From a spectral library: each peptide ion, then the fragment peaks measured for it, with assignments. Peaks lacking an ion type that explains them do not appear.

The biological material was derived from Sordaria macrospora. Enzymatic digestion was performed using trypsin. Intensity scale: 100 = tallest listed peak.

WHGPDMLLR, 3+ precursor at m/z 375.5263
86.096	97	Imm-L/I
104.053	42	Imm-M
110.072	7	Imm-H
155.080	2	internal GP
158.093	8	y1-NH3
175.118	53	y1
195.087	5	internal HG
199.180	10	internal LL-CO
201.145	2	y3^2+
227.175	4	internal LL
270.107	6	internal GPD
271.175	15	y2-NH3
288.203	100	y2
324.144	37	b2
381.165	10	b3
401.286	88	y3
407.166	12	internal HGPD
532.325	19	y4
575.233	5	b5-H2O
593.244	21	b5
647.350	6	y5
696.284	6	a6
724.284	20	b6
P(correct): 0.99

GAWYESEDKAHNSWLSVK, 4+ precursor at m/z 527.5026
147.110	17	y1
159.092	100	Imm-W
244.129	4	internal DK
245.078	3	internal ED
246.181	7	y2
265.118	27	internal YE-CO
293.112	10	internal YE
315.144	3	b3
333.212	18	y3
446.298	11	y4
632.378	8	y5
642.840	3	y11^2+
719.417	12	y6
806.887	3	y14-NH3^2+
833.451	16	y7
896.914	3	y15^2+
970.505	11	y8
1041.539	14	y9
1169.632	7	y10
1482.717	6	y13-H2O
1500.741	64	y13
1611.763	19	y14-H2O
1629.787	26	y14
P(correct): 0.99

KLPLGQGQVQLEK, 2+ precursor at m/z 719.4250
129.102	100	y1-H2O
130.087	7	y1-NH3
147.113	20	y1
224.175	7	b2-H2O
225.159	3	b2-NH3
242.186	11	b2
258.146	8	y2-H2O
268.166	5	internal PLG
276.156	11	y2
389.240	9	y3
396.224	6	internal PLGQ
517.297	10	y4
598.835	15	y11^2+
599.337	70	y5-NH3
616.363	8	y5
801.451	20	y7
929.499	6	y8
986.526	55	y9
1099.605	7	y10
1179.642	3	y11-NH3
1196.666	14	y11
1292.740	6	y12-NH3
P(correct): 0.99